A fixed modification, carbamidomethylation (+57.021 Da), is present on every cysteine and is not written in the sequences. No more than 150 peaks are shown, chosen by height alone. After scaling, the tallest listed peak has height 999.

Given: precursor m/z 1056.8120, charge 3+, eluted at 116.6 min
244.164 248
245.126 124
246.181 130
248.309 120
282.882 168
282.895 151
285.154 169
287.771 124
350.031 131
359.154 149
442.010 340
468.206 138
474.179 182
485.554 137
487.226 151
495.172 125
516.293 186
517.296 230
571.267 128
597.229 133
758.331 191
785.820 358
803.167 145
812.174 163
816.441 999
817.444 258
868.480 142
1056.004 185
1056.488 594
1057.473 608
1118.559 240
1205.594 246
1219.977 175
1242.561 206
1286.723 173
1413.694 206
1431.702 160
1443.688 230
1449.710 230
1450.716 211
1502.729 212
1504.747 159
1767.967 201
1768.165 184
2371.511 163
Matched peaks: 246.181: y2+ | 816.441: y8+ | 1118.559: y11+ | 1205.594: y12+ | 1449.710: y14+ | 285.154: b3+ | 758.331: b8+ | 1431.702: y14-H2O+ | 359.154: internal ATGE | 571.267: internal PSSDLA | 817.444: y8+ 13C | 1450.716: y14+ 13C
Proposed peptides:
  VNATGEADPFGSQDGGTDPFSSSQPSSDLAVK: low
Measured neutral mass: 3167.414 Da

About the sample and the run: The sample comes from Sparus aurata. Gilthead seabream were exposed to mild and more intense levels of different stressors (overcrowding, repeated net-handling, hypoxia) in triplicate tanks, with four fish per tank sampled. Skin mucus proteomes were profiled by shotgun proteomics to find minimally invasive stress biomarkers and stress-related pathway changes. Conditions of this sample: material: skin mucus; treatment: repeated net-handling. The protease here was trypsin. Tandem mass spectra were obtained on Q Exactive.